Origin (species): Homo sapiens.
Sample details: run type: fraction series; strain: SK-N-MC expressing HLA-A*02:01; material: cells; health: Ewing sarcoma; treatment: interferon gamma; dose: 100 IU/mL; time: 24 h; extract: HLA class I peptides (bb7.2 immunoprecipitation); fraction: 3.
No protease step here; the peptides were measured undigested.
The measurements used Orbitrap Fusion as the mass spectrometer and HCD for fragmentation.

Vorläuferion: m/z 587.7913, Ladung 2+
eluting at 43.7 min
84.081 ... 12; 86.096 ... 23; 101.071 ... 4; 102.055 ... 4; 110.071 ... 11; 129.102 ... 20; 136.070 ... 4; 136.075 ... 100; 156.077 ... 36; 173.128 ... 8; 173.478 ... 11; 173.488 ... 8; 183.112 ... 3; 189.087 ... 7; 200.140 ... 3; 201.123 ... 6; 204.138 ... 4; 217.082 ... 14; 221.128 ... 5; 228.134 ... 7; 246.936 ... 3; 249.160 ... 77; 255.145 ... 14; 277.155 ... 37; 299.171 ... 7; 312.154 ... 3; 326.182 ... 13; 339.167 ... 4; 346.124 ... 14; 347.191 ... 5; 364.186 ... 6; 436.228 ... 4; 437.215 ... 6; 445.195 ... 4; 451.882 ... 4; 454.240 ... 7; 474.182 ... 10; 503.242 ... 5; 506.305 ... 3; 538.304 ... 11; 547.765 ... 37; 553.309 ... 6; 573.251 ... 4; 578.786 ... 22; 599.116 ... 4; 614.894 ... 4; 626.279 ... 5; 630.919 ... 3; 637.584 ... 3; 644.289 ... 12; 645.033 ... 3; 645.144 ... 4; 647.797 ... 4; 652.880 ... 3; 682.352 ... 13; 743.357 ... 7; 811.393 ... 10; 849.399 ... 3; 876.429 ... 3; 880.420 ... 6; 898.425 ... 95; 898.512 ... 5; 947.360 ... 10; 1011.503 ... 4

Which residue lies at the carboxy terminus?
Histidine, i.e. H.

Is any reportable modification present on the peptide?
No, none.

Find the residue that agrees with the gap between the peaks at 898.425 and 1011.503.
Observed difference: 113.078. Matching residue: leucine or isoleucine (L/I). Residue mass: 113.084.

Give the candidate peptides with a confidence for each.
YLSEEVQAVH
How sure: 0.99

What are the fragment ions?
- imm. L/I, 86.10
- imm. Q, 101.07
- imm. E, 102.06
- imm. H, 110.07
- imm. Y, 136.08
- y1, 156.08
- int LS-CO, 173.13
- int LS-H2O, 183.11
- int SE-CO, 189.09
- int VQ-CO, 200.14
- int LS, 201.12
- int SE, 217.08
- int VQ, 228.13
- a2, 249.16
- y2, 255.15
- b2, 277.16
- int VQA, 299.17
- y3, 326.18
- int SEE, 346.12
- b3, 364.19
- y4-H2O, 436.23
- y4-NH3, 437.22
- int SEEV, 445.20
- y4, 454.24
- y5, 553.31
- precursor-H2O++, 578.79
- y6, 682.35
- y7, 811.39
- b7, 849.40
- y8-H2O, 880.42
- y8, 898.43
- y9, 1011.50

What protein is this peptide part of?
Ubiquitin carboxyl-terminal hydrolase 39 (USP39, Q53GS9), residues 483 to 492.

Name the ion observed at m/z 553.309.
m/z 553.309 is due to y5, that is, the last 5 residues (VQAVH), charge 1+.

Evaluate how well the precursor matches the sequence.
+1.2 ppm, based on a calculated m/z of 587.7906.

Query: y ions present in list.
y1, y2, y3, y4, y5, y6, y7, y8 and y9.